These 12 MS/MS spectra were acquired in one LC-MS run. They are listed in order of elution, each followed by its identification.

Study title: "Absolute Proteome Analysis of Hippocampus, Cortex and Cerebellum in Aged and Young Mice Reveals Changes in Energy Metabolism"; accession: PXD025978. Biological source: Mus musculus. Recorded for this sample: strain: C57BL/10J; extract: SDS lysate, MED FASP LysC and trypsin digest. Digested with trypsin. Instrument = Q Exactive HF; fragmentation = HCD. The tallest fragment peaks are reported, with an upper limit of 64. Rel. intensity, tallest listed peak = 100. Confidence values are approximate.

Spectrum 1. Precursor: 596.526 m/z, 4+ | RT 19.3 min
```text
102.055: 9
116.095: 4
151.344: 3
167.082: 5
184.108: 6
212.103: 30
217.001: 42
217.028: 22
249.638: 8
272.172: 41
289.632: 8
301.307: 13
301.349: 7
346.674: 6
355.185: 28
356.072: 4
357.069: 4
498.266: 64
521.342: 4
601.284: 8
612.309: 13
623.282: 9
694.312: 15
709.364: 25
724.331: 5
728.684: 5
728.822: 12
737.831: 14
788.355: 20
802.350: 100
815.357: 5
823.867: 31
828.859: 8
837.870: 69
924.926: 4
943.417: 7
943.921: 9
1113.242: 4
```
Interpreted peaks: y(2) at 272.172; y(4) at 498.266; y(4)^2 at 249.638; y(5) at 612.309; y(6) at 709.364; y(6)^2 at 355.185; b(11)^2 at 601.284; b(13)^2 at 694.312; b(14)^2 at 737.831; b(15)^2 at 802.350; b(16)^2 at 837.870; b(18)^2 at 943.417; y(6)-17^2 at 346.674; b(14)-18^2 at 728.822; b(16)-18^2 at 828.859; internal PN-28 at 184.108; internal PN at 212.103; immonium E at 102.055; b(18)^2 M+1 at 943.921
Top hit: AESGQRESRAEGESEAPNPEPR
Chance of being right: 0.90
Mods: none
Bond coverage: 8 of 21
Protein match: Serine and arginine-rich splicing factor 4 (Srsf4, Q542V3)

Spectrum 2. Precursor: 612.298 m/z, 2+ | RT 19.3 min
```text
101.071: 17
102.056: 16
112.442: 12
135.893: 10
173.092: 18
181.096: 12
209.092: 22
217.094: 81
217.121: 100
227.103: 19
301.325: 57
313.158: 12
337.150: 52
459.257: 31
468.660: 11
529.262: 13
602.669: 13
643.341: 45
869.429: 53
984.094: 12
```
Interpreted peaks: y(4) at 459.257; y(6) at 643.341; y(8) at 869.429; b(2) at 227.103; y(5)-17 at 529.262; b(2)-18 at 209.092; b(3)-18 at 337.150; a(1) at 102.056; immonium Q at 101.071
Top hit: EPQPEPSPSQK
Chance of being right: 0.90
Mods: none
Bond coverage: 4 of 10
Protein match: Potassium voltage-gated channel subfamily KQT member 2 (Kcnq2, Q9Z351)

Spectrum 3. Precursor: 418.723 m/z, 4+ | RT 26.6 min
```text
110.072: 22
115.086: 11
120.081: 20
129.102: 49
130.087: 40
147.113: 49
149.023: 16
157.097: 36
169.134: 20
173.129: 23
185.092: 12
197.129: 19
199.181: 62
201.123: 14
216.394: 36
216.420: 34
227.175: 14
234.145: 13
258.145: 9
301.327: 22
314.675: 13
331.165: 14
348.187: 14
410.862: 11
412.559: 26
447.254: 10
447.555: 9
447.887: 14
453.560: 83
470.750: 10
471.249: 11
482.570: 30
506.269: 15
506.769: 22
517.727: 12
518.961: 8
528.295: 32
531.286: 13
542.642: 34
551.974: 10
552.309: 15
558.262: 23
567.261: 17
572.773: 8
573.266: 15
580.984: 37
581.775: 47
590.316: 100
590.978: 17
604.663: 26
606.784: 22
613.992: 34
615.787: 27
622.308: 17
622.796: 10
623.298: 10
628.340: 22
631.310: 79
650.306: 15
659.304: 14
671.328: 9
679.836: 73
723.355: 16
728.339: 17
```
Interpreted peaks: y(1) at 147.113; y(5)^2 at 331.165; y(9)^2 at 581.775; y(10)^2 at 631.310; y(11)^2 at 679.836; y(11)^3 at 453.560; y(12)^2 at 723.355; y(12)^3 at 482.570; b(2) at 227.175; y(1)-18 at 129.102; y(1)-17 at 130.087; y(9)-18^2 at 572.773; y(9)-17^2 at 573.266; y(10)-18^2 at 622.308; y(10)-17^2 at 622.796; y(11)-17^2 at 671.328; a(2) at 199.181; y(10)-17^2 M+1 at 623.298
Top hit: LLSPVSREENREDK
Chance of being right: 0.90
Mods: none
Bond coverage: 6 of 13
Protein match: Liprin-alpha 4 (Ppfia4, B8QI36)

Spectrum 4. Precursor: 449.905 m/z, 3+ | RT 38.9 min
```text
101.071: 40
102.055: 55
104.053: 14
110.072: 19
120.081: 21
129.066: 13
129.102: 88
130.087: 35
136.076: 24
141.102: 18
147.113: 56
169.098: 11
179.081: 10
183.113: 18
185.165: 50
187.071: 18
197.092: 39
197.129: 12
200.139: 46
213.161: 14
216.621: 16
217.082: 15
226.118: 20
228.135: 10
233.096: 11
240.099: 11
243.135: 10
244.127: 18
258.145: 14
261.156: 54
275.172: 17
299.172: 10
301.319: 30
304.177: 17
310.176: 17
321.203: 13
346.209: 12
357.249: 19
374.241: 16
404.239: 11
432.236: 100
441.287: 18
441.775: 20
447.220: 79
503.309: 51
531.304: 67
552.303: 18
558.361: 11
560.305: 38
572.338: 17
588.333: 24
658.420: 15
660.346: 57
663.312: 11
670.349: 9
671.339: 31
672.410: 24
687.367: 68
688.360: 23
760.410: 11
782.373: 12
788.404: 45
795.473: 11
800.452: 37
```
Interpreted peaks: y(1) at 147.113; y(2) at 261.156; y(4) at 447.220; y(5) at 560.305; y(6) at 688.360; b(2) at 304.177; b(3) at 432.236; b(3)^2 at 216.621; b(4) at 531.304; b(5) at 660.346; b(6) at 788.404; y(1)-18 at 129.102; y(1)-17 at 130.087; y(2)-17 at 244.127; y(6)-18 at 670.349; y(6)-17 at 671.339; a(3) at 404.239; a(4) at 503.309; a(6) at 760.410; internal QIG at 299.172; immonium Q at 101.071; immonium E at 102.055; immonium F at 120.081
Top hit: RFQVEQIGENK
Chance of being right: 0.99
Mods: none
Bond coverage: 8 of 10
Protein match: Microtubule-actin cross-linking factor 1, isoforms 6/7 (Macf1, Q69ZZ9)
Another precursor seems to contribute: VLDSGAPIK, 2+, precursor 450.26. Ions: b(2) at 213.161; y(3) at 357.249; y(6) at 572.338; y(7) at 687.367; y(8) at 800.452

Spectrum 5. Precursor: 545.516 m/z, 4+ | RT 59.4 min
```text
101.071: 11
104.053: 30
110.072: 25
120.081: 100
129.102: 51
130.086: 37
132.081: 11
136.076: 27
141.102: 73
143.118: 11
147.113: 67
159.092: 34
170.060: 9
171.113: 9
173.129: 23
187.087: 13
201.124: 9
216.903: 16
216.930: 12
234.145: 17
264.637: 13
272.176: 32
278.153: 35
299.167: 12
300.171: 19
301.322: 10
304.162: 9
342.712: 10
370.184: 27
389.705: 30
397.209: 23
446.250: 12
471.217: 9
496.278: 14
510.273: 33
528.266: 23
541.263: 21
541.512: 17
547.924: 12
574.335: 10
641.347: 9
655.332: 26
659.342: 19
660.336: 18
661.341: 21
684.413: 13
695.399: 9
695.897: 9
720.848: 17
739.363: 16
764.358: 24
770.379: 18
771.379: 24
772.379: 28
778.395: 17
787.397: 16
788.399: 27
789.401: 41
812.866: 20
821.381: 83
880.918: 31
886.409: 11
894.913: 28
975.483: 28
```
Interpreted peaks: y(1) at 147.113; y(2) at 278.153; y(11)^2 at 655.332; y(12)^2 at 720.848; b(4) at 528.266; b(4)^2 at 264.637; b(6) at 739.363; b(6)^2 at 370.184; b(13)^2 at 764.358; b(14)^2 at 821.381; b(14)^3 at 547.924; b(15)^2 at 894.913; y(1)-18 at 129.102; y(1)-17 at 130.086; b(14)-17^2 at 812.866; b(15)-17^2 at 886.409; precursor-17^4 at 541.263; immonium M at 104.053; immonium H at 110.072; immonium F at 120.081; precursor-17^4 M+1 at 541.512
Top hit: HRFSPNMTEREAANFIMK
Chance of being right: 0.90
Mods: none
Bond coverage: 8 of 17
Protein match: Phosphatidylinositol 4-kinase alpha (Pi4ka, E9Q3L2)

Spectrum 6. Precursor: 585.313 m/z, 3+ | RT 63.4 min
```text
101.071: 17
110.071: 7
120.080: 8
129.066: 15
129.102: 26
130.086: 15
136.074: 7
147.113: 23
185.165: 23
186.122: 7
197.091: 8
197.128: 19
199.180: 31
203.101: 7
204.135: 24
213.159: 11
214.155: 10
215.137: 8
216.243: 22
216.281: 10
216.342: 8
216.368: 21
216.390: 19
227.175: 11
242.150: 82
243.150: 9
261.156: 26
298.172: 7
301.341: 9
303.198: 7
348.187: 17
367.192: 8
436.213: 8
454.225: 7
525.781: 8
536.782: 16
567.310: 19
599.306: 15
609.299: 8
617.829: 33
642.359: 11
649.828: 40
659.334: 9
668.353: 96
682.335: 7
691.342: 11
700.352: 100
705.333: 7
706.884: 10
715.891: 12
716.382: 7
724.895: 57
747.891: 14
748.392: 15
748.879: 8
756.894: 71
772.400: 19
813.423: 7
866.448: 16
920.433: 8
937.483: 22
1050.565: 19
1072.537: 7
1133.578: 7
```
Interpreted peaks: y(1) at 147.113; y(2) at 204.135; y(3) at 261.156; y(4) at 348.187; y(6) at 609.299; y(8) at 866.448; y(9) at 937.483; y(10) at 1050.565; y(11)^2 at 599.306; y(12)^2 at 649.828; y(13)^2 at 700.352; y(14)^2 at 756.894; b(2) at 129.066; b(3) at 242.150; y(1)-18 at 129.102; y(1)-17 at 130.086; y(2)-18 at 186.122; y(11)-64^2 at 567.310; y(12)-64^2 at 617.829; y(13)-64^2 at 668.353; y(13)-18^2 at 691.342; y(14)-64^2 at 724.895; y(14)-18^2 at 747.891; a(2) at 101.071; a(3) at 214.155; internal LT-18 at 197.128; internal IL-28 at 199.180; internal TT at 203.101; internal LT at 215.137; internal IL at 227.175; immonium F at 120.080; y(14)-18^2 M+1 at 748.392
Top hit: GAILTTM(+15.99)LATRNFSGGK
Chance of being right: 0.99
Mods: oxidation on M7
Bond coverage: 13 of 16
Protein match: Calcium/calmodulin-dependent protein kinase type II subunit alpha (Camk2a, P11798)

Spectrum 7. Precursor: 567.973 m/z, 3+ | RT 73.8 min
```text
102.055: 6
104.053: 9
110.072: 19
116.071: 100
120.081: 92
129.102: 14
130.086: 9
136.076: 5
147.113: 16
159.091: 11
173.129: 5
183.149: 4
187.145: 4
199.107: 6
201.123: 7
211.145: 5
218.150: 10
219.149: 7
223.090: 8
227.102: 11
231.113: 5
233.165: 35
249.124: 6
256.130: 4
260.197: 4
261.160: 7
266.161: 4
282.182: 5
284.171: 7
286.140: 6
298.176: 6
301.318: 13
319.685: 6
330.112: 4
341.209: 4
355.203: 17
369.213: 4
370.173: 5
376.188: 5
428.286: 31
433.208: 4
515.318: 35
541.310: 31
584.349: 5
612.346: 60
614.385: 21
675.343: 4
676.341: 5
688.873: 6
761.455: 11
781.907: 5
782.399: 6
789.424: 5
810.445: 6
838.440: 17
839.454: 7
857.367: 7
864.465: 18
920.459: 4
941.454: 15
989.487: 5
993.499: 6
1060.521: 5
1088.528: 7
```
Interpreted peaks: y(1) at 147.113; y(2) at 218.150; y(4) at 428.286; y(5) at 515.318; y(6) at 614.385; y(7) at 761.455; y(8) at 864.465; y(9) at 993.499; b(5) at 541.310; b(6) at 612.346; b(7)^2 at 355.203; b(8) at 838.440; b(9) at 941.454; b(10) at 1088.528; y(1)-18 at 129.102; y(1)-17 at 130.086; y(2)-17 at 201.123; a(6) at 584.349; a(8) at 810.445; a(10) at 1060.521; internal PL-28 at 183.149; internal PE-28 at 199.107; internal PL at 211.145; internal PE at 227.102; internal PLA at 282.182; internal SPL at 298.176; internal PEC at 330.112; internal SPLA at 369.213; immonium E at 102.055; immonium F at 120.081
Top hit: LVRGDAPECFVSPLAK
Chance of being right: 0.99
Mods: none
Bond coverage: 10 of 15
Protein match: Monofunctional C1-tetrahydrofolate synthase, mitochondrial (Mthfd1l, Q3V3R1)

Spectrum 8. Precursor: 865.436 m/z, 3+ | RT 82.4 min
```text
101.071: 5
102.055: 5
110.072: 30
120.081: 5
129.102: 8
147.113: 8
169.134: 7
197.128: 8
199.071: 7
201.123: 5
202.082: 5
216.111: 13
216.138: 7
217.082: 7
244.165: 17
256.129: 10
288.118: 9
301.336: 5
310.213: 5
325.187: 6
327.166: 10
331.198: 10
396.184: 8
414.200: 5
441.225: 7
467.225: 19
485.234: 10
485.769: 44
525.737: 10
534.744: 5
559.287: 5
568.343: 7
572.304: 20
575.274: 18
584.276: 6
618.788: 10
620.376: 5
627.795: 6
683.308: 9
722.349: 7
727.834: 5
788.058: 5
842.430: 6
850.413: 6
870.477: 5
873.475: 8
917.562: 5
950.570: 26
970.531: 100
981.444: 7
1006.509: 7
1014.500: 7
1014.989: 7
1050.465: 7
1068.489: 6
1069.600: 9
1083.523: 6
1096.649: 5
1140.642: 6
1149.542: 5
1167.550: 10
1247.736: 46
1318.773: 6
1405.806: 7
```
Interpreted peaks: y(1) at 147.113; y(8) at 873.475; y(9) at 970.531; y(9)^2 at 485.769; y(10) at 1069.600; y(11) at 1140.642; b(5) at 559.287; b(6) at 722.349; b(7) at 850.413; b(8) at 981.444; b(9) at 1068.489; b(10) at 1167.550; y(1)-18 at 129.102; b(9)-18 at 1050.465; b(10)-18 at 1149.542; internal SEA at 288.118; internal AVPG at 325.187; immonium Q at 101.071; immonium E at 102.055; immonium F at 120.081
Top hit: FPQSVYQMSVSEAAVPGEEVGRVK
Chance of being right: 0.85
Mods: none
Bond coverage: 11 of 23
Protein match: Cadherin-11 (Cdh11, P55288)

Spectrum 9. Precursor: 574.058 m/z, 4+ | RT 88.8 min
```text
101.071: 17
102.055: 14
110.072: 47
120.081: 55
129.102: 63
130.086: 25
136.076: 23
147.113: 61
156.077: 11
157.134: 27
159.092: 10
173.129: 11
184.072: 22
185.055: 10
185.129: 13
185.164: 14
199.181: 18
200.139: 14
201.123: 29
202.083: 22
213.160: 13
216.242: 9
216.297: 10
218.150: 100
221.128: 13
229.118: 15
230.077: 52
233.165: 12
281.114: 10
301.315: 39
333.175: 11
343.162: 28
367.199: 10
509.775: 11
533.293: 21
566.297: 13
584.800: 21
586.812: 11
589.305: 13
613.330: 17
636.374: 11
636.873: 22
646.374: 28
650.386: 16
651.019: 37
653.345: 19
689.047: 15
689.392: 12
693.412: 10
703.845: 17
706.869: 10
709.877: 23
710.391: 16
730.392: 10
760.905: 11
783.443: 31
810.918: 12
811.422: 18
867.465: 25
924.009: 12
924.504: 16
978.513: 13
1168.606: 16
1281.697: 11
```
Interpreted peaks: y(1) at 147.113; y(2) at 218.150; y(3) at 333.175; y(5) at 533.293; y(6) at 646.374; y(7) at 783.443; y(11) at 1168.606; y(11)^2 at 584.800; y(17)^3 at 613.330; y(18)^3 at 651.019; b(2) at 230.077; b(3) at 343.162; y(1)-18 at 129.102; y(1)-17 at 130.086; y(2)-18 at 200.139; y(2)-17 at 201.123; a(2) at 202.083; internal AL-28 at 157.134; internal AL at 185.129; internal DL at 229.118; immonium Q at 101.071; immonium E at 102.055; immonium H at 110.072
Top hit: NDLLTRLDALGAEQHLTVDAK
Chance of being right: 0.99
Mods: none
Bond coverage: 10 of 20
Protein match: ADP-sugar pyrophosphatase (Nudt5, Q9JKX6)

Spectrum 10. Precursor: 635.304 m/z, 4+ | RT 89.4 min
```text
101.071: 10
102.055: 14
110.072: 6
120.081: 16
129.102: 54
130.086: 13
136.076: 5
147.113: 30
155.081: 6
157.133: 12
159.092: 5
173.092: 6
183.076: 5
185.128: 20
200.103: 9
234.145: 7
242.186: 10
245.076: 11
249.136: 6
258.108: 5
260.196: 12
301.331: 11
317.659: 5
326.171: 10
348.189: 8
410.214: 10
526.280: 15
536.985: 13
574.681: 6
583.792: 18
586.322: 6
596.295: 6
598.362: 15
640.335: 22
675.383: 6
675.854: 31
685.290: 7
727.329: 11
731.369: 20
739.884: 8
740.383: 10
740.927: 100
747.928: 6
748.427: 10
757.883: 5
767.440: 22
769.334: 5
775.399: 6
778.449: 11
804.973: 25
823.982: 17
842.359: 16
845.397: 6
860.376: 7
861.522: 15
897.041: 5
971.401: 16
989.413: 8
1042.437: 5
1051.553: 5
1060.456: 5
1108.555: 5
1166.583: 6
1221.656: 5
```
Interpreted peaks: y(1) at 147.113; y(2) at 234.145; y(3) at 348.189; y(9) at 1051.553; y(9)^2 at 526.280; y(10) at 1166.583; y(10)^2 at 583.792; y(11)^2 at 640.335; y(12)^2 at 675.854; y(13)^2 at 739.884; y(14)^2 at 775.399; b(7) at 860.376; b(8) at 989.413; b(9) at 1060.456; y(1)-18 at 129.102; y(1)-17 at 130.086; y(13)-17^2 at 731.369; b(2)-18 at 183.076; b(4)-18 at 410.214; b(5)-18 at 596.295; b(6)-18 at 727.329; b(7)-18 at 842.359; b(8)-18 at 971.401; b(9)-18 at 1042.437; a(1) at 102.055; a(2) at 173.092; immonium Q at 101.071; immonium F at 120.081; immonium W at 159.092; y(13)^2 M+1 at 740.383
Top hit: EAARWMDEAQALDTADRFINSK
Chance of being right: 0.90
Mods: none
Bond coverage: 10 of 21
Protein match: N-alpha-acetyltransferase 15, NatA auxiliary subunit (Naa15, Q80UM3)

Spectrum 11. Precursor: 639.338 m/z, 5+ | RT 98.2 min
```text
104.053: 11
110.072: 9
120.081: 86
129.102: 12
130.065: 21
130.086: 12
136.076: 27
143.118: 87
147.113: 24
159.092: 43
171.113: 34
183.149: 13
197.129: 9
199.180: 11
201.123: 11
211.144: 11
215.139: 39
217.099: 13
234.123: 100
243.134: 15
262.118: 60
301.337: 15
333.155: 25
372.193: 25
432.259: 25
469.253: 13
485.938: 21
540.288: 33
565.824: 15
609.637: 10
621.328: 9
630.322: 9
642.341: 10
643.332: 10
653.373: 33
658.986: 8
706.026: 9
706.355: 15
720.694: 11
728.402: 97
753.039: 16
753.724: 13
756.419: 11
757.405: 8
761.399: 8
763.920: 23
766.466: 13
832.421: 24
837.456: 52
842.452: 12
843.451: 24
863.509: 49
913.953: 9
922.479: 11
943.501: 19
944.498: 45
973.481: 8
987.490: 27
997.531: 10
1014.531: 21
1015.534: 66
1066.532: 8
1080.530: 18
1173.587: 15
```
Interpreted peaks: y(1) at 147.113; y(4) at 469.253; y(5) at 540.288; y(6) at 653.373; y(8) at 863.509; y(8)^2 at 432.259; b(2) at 171.113; y(1)-18 at 129.102; y(1)-17 at 130.086; a(2) at 143.118; immonium M at 104.053; immonium H at 110.072; immonium F at 120.081; immonium Y at 136.076; immonium W at 159.092
Top hit: AVMEALREEGFPIRPHYFWPLLAGHQK
Chance of being right: 0.90
Mods: none
Bond coverage: 6 of 26
Protein match: Leucine-rich PPR motif-containing protein, mitochondrial (Lrpprc, Q6PB66)

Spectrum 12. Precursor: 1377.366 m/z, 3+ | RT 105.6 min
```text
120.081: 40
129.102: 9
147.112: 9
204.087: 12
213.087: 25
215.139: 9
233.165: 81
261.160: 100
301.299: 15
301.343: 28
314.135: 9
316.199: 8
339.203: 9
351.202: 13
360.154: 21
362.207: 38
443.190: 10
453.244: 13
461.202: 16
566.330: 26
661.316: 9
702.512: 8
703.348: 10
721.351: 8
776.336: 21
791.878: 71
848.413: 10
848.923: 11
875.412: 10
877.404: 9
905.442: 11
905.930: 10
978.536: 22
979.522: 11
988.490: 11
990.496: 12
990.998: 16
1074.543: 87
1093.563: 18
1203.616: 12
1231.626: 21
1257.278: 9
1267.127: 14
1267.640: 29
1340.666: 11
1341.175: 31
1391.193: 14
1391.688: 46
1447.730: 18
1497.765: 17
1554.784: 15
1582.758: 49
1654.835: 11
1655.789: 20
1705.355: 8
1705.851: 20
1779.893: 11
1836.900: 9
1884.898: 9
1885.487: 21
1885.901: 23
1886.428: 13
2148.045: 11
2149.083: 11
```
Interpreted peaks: y(1) at 147.112; y(3) at 351.202; y(8) at 978.536; y(9) at 1093.563; y(13) at 1582.758; y(13)^2 at 791.878; y(14)^2 at 848.413; y(15)^2 at 905.442; y(17)^2 at 990.496; y(19) at 2148.045; y(19)^2 at 1074.543; y(23)^2 at 1231.626; y(24)^2 at 1267.127; y(25)^2 at 1340.666; y(26)^2 at 1391.193; y(27)^2 at 1447.730; y(29)^2 at 1554.784; y(31)^2 at 1654.835; y(32)^2 at 1705.355; b(2) at 261.160; b(3) at 362.207; b(6) at 721.351; y(1)-18 at 129.102; b(6)-18 at 703.348; a(2) at 233.165; internal PD at 213.087; internal LT at 215.139; internal TPD at 314.135; internal GIPA at 339.203; internal PDF at 360.154; internal PAGIN at 453.244; internal TPDF at 461.202; internal PAGINI at 566.330; internal PDFTSL at 661.316; immonium F at 120.081; y(14)^2 M+1 at 848.923; y(17)^2 M+1 at 990.998; y(25)^2 M+1 at 1341.175; y(26)^2 M+1 at 1391.688; y(32)^2 M+1 at 1705.851
Top hit: FLTPDFTSLDVLTFAGSGIPAGINIPNYDDLRQTEGFK
Chance of being right: 0.99
Mods: none
Bond coverage: 19 of 37
Protein match: Dipeptidyl peptidase 3 (Dpp3, Q99KK7)